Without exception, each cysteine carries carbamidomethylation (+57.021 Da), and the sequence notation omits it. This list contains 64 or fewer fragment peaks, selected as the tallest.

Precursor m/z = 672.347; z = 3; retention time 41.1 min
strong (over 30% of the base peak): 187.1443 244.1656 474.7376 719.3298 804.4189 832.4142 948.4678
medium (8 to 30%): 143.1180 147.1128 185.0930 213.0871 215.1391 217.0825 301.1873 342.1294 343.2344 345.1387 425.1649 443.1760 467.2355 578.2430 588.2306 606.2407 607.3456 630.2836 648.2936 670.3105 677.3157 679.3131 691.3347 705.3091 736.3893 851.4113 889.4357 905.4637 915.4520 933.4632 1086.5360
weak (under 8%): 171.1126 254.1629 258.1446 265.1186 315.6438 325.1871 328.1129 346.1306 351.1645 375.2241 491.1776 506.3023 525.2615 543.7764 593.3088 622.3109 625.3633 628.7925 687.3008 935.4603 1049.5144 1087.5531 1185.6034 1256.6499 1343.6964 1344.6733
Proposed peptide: TLSEQLSAVTSSHAVEVEK
Probability: 0.90
Mods: none; Molecular formula: C85H143N23O33; Calculated monoisotopic mass: 2014.0219 Da; Share of listed intensity explained: 15%; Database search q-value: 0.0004
Peak assignments: 147.1128 [y1], 187.1443 [a2], 215.1391 [b2], 258.1446 [y2-H2O], 375.2241 [y3], 543.7764 [y10++], 593.3088 [y11++], 1086.5360 [y10], 1185.6034 [y11], 1256.6499 [y12]

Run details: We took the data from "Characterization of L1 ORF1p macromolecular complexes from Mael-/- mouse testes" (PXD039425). Sample from Mus musculus. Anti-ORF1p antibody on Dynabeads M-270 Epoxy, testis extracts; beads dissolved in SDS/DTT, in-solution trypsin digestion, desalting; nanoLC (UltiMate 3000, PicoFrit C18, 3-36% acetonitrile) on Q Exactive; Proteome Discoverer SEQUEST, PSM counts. Recorded for this sample: strain: C57BL/6; material: testis extract; genotype: Mael knockout; time: 3 months of age; treatment: anti-ORF1p immunoprecipitation; extract: 300 mM KCl wash; rnase treatment: none. Protease: trypsin. Fragmentation: HCD; instrument: Q Exactive.